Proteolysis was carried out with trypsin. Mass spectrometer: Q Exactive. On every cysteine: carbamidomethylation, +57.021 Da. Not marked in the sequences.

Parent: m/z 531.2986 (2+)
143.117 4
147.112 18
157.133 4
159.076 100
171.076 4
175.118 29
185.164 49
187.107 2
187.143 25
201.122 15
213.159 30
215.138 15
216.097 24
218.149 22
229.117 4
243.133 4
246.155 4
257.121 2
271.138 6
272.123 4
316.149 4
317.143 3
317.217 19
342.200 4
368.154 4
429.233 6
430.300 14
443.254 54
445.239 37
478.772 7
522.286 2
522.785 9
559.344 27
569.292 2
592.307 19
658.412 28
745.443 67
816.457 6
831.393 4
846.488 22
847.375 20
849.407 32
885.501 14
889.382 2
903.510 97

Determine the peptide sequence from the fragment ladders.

Converting the precursor at m/z 531.2986 (2+) to neutral mass gives 1060.583 Da.

Reading the y ions from the C-terminus, with water plus a proton (19.018) as the start:
y1 147.112: +128.094 = K
y2 218.149: +71.037 = A
y3 317.217: +99.068 = V
y4 430.300: +113.083 = L/I
y5 559.344: +129.044 = tentatively E
y6 658.412: +99.068 = V
y7 745.443: +87.031 = S
y8 846.488: +101.045 = T
y9 903.510: +57.022 = G
From: last y ion; to: whole peptide (MH+); difference: 158.08 = possibly A + S, or G + T (order not shown)

b series (read from the N-terminus; start 1.007, a proton):
b2 159.076: +158.069 = possibly A + S, or G + T (order not shown)
b3 216.097: +57.021 = G
b4 317.143: +101.046 = T

That gives {158.069}GTSV{129.044}LVAK; these steps do not settle the rest. Each L may be isoleucine.

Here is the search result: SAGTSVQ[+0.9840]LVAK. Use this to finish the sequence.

158.069: SA, 158.069 by calculation
129.044: Q[+0.9840], 129.043 by calculation
The peptide's calculated mass is 1060.576 Da.

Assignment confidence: 90%
Ion assignments: 147.112 (y1), 159.076 (b2), 185.164 (internal LV-CO), 187.107 (internal SV), 201.122 (y2-NH3), 213.159 (internal LV), 215.138 (internal Q[+0.9840]L-CO), 216.097 (b3), 218.149 (y2), 229.117 (internal VQ[+0.9840]), 243.133 (internal Q[+0.9840]L), 316.149 (internal SVQ[+0.9840]), 317.143 (b4), 317.217 (y3), 342.200 (internal VQ[+0.9840]L), 429.233 (internal SVQ[+0.9840]L), 430.300 (y4), 443.254 (y9-H2O^2+), 478.772 (y10-H2O^2+), 522.286 (p-H2O^2+), 522.785 (p-NH3^2+), 559.344 (y5), 658.412 (y6), 745.443 (y7), 846.488 (y8), 885.501 (y9-H2O), 903.510 (y9)